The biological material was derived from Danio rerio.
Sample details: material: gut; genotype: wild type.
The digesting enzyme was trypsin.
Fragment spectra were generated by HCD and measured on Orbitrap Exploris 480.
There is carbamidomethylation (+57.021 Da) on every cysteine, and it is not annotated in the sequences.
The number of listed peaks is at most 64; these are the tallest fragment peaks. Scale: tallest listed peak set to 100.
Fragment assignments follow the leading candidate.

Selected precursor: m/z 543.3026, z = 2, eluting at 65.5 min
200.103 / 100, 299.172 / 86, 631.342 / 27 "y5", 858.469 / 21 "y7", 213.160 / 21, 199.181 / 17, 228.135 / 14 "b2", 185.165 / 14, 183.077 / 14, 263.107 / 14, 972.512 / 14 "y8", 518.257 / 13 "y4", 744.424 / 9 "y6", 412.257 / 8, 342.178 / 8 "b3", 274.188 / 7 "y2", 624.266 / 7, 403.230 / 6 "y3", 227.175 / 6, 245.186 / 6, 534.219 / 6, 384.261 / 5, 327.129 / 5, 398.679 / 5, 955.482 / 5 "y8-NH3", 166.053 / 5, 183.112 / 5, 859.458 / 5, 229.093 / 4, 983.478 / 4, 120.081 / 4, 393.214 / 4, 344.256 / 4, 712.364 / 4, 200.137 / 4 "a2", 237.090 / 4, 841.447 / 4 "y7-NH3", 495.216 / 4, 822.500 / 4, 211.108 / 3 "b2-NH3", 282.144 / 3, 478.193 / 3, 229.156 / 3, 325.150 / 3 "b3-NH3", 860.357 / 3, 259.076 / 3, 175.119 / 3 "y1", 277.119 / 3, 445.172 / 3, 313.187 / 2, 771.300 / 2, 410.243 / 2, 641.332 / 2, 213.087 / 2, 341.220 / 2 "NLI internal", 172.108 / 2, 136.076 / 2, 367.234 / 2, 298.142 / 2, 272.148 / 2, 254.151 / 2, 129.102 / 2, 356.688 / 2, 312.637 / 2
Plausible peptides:
1. INNLIDEVR	almost certain
Error: +2.7 ppm
Bond coverage: 8 of 8
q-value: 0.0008
Protein's organism: Danio rerio
Observed mass: 1084.591 Da